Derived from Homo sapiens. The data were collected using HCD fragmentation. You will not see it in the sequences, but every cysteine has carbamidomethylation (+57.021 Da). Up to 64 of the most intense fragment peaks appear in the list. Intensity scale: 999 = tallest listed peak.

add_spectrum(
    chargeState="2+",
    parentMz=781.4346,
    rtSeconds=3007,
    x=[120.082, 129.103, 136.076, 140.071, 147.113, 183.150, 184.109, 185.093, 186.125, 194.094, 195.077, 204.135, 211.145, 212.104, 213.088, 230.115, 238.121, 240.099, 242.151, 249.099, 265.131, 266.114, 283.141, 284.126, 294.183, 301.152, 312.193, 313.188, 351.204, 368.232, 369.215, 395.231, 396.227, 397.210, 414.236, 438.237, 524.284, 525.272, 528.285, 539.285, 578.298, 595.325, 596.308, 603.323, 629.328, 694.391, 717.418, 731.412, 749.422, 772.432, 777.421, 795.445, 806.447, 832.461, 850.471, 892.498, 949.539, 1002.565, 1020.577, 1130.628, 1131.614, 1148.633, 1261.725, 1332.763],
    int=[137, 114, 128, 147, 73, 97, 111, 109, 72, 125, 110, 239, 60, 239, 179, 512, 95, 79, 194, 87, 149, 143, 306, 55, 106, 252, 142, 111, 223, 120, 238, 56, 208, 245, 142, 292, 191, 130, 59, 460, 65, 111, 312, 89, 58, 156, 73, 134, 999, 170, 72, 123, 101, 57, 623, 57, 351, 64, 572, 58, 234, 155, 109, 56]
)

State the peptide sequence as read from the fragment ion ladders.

The precursor ion (m/z 781.4346, charge 2+) has a neutral mass of 1560.855 Da.

The y ladder begins at 19.018 (water plus a proton) and is read from the C-terminus:
y1 147.113: +128.095 = K
y2 204.135: +57.022 = G
y3 351.204: +147.069 = F
y4 438.237: +87.033 = S
y5 539.285: +101.048 = T
y7 749.422: +210.137 = a mass that would fit L/I + P
y8 850.471: +101.049 = T
y9 949.539: +99.068 = V
y10 1020.577: +71.038 = A
y11 1148.633: +128.056 = Q
y12 1261.725: +113.092 = L/I
y13 1332.763: +71.038 = A
From the final y ion to the full peptide (MH+): 229.10 = a mass that would fit Q + T

Stepping through the b ions from the N-terminus, beginning from a proton (1.007):
b2 230.115: +229.108 = a mass that would fit Q + T
b3 301.152: +71.037 = A
b4 414.236: +113.084 = L/I

Putting the steps together: [229.108 Da]ALQAVT[210.137 Da]TSFGK. This is not a full sequence. Each L may be isoleucine.

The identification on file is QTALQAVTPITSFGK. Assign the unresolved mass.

Gap 229.108 -> QT (229.106)
Gap 210.137 -> PI (210.137)
Calculated mass 1560.851 Da; observed 1560.855 Da.

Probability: 0.99
Annotated peaks: F immonium 120.082 | y1-18 129.103 | y1 147.113 | PI-28 internal 183.150 | y2-18 186.125 | y2 204.135 | PI internal 211.145 | b2-18 212.104 | b2-17 213.088 | b2 230.115 | LQ internal 242.151 | b3-18 283.141 | b3-17 284.126 | TPI-18 internal 294.183 | b3 301.152 | TPI internal 312.193 | ALQ internal 313.188 | y3 351.204 | AVTP internal 369.215 | b4-18 396.227 | b4-17 397.210 | b4 414.236 | y4 438.237 | b5-18 524.284 | b5-17 525.272 | y5 539.285 | b6-18 595.325 | b6-17 596.308 | b7-18 694.391 | y7-18 731.412 | y7 749.422 | prec-18^2 772.432 | b8-18 795.445 | y8-18 832.461 | y8 850.471 | b9-18 892.498 | y9 949.539 | y10-18 1002.565 | y10 1020.577 | y11-18 1130.628 | y11-17 1131.614 | y11 1148.633 | y12 1261.725 | y13 1332.763